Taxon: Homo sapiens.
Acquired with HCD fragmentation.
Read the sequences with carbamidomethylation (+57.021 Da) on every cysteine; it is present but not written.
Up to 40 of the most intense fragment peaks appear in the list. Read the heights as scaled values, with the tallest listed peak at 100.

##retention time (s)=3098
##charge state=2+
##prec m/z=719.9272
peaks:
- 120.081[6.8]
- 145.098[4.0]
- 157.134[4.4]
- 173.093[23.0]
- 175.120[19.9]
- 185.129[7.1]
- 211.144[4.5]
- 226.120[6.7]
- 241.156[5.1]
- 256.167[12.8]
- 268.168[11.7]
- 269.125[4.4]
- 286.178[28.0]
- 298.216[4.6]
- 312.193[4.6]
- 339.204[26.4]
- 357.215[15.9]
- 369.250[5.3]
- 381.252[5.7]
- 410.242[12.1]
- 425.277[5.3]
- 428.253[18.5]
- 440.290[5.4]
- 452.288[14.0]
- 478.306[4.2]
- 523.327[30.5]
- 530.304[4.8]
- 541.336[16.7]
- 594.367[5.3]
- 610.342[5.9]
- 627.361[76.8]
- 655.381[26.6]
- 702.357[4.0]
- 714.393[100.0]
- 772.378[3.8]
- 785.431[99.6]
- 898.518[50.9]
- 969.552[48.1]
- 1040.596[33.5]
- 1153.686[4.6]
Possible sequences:
  TAILAALASPGNALR	secure
Modified residues: none
Calculated mass: 1437.8304 Da
Explained intensity: 79%
Taxon: Homo sapiens
Observed mass: 1437.840 Da
Residues whose order the peaks leave open: T1-A2, G11-L14
Fragment annotation: 175.120 y1; 530.304 y5; 627.361 y6; 714.393 y7; 785.431 y8; 898.518 y9; 969.552 y10; 1040.596 y11; 1153.686 y12; 173.093 b2; 286.178 b3; 541.336 b6; 268.168 b3-H2O; 381.252 b4-H2O; 452.288 b5-H2O; 523.327 b6-H2O; 145.098 a2; 157.134 int(AI-CO); 185.129 int(AI); 256.167 int(LAA); 269.125 int(PGN); 298.216 int(AIL); 369.250 int(AILA)